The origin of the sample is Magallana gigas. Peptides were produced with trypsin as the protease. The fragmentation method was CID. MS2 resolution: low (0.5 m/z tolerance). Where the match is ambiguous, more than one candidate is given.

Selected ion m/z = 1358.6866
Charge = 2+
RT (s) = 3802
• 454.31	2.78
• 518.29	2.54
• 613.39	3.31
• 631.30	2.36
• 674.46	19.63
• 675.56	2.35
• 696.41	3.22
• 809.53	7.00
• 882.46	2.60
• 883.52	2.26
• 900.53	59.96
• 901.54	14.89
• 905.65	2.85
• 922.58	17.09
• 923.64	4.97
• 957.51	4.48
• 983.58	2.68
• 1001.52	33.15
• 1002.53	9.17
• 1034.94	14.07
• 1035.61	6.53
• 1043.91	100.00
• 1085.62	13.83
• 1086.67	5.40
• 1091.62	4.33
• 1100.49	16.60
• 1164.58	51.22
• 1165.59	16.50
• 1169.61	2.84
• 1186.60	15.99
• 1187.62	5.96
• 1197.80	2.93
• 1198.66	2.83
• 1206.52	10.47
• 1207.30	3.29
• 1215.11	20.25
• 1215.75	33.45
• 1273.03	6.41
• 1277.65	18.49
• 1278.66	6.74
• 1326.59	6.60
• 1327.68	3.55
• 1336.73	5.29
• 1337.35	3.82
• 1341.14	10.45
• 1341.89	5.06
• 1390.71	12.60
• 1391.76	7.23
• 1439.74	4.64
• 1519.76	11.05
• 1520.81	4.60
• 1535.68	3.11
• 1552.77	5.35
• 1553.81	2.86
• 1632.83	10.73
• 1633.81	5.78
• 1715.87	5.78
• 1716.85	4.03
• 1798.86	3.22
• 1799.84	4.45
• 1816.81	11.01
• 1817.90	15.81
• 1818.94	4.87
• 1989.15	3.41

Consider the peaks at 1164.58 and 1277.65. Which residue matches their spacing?
The residue mass of leucine or isoleucine (L/I) is 113.08, which matches the gap of 113.07.

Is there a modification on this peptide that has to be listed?
No modifications to list.

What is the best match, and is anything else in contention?
1. ATDMVIPGNGKLELIYTPEGGQEQR, 99%

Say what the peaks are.
518.29: b5
613.39: b6-H2O
631.30: b6
674.46: y6
675.56: y6 iso1
900.53: y8
901.54: y8 iso1
983.58: y9-H2O
1001.52: y9
1002.53: y9 iso1
1043.91: y19^2
1100.49: y20^2
1164.58: y10
1165.59: y10 iso1
1169.61: a12
1197.80: b12
1215.11: y22^2
1277.65: y11
1278.66: y11 iso1
1326.59: b13
1327.68: b13 iso1
1390.71: y12
1391.76: y12 iso1
1439.74: b14
1519.76: y13
1520.81: y13 iso1
1552.77: b15
1553.81: b15 iso1
1632.83: y14
1633.81: y14 iso1
1715.87: b16
1716.85: b16 iso1
1798.86: b17-H2O
1816.81: b17
1817.90: y16
1818.94: y16 iso1
1989.15: y18

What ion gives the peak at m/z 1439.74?
The m/z 1439.74 peak is b14, meaning the first 14 residues (ATDMVIPGNGKLEL), charge 1+.

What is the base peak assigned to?
At m/z 1043.91: y19^2, corresponding to the last 19 residues (PGNGKLELIYTPEGGQEQR), charge 2+.

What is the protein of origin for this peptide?
Isocitrate dehydrogenase [NADP] (CGI_10012610, K1RZE2), residues 178 to 202 (other genes whose proteins hold it: 5).

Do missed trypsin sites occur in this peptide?
The missed-cleavage count is 1, with no cut after K11.